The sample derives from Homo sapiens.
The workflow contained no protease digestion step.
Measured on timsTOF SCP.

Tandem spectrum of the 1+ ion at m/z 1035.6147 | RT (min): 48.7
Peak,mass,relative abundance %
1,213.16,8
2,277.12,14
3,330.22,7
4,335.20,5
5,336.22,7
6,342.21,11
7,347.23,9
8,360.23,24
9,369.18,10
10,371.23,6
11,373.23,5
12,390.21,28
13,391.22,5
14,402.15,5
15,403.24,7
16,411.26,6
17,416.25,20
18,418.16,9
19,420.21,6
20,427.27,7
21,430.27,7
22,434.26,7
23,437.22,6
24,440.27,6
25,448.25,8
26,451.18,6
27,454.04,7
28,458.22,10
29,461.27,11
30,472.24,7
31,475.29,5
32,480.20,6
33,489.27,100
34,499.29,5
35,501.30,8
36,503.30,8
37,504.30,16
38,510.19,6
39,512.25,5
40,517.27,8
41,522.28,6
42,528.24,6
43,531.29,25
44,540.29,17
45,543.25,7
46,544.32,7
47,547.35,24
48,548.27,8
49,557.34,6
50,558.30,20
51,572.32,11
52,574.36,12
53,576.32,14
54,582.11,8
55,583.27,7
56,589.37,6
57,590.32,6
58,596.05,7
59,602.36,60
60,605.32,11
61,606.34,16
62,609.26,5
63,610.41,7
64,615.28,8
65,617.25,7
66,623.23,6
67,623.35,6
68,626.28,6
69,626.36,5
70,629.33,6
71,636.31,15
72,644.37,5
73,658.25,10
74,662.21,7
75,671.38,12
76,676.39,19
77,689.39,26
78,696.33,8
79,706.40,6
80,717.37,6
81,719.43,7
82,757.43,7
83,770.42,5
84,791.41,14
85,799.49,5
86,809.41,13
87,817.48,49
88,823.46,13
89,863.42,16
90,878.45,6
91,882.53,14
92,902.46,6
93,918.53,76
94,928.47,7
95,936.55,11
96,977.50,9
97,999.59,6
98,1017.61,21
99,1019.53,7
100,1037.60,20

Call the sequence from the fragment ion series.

Neutral precursor mass: 1034.607 Da, from m/z 1035.6147 at charge 1+.

y ions in order from the C-terminus, measured from water plus a proton (19.018):
y(n) 347.23: +328.21 = a gap (residues unknown)
y(n) 434.26: +87.03 = S
y(n) 547.35: +113.09 = L/I
y(n) 676.39: +129.04 = E
y(n) 823.46: +147.07 = F
y(n) 936.55: +113.09 = L/I
Difference between MH+ and the last y ion: 99.06 = V

b series (read from the N-terminus; start 1.007, a proton):
b2 213.16: +212.15 = a gap, perhaps L/I + V
b3 360.23: +147.07 = F
b4 489.27: +129.04 = E
b5 602.36: +113.09 = L/I
b6 689.39: +87.03 = S
b7 817.48: +128.09 = K
b8 918.53: +101.05 = T
From the last b ion to the whole peptide (MH+ - H2O): 99.07 = V

The peptide matched here is VLFELSKTV; its mass is calculated as 1034.601 Da. The mass differences alone cannot distinguish L from I.

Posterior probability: 0.99
Assigned peaks:
347.23: y3
434.26: y4
547.35: y5
676.39: y6
823.46: y7
936.55: y8
213.16: b2
360.23: b3
489.27: b4
602.36: b5
689.39: b6
817.48: b7
918.53: b8
416.25: y4-H2O
671.38: b6-H2O
799.49: b7-H2O
461.27: a4
574.36: a5
1017.61: p-H2O
277.12: int. FE
390.21: int. LFE
430.27: int. LSKT
391.22: int. LFE isotope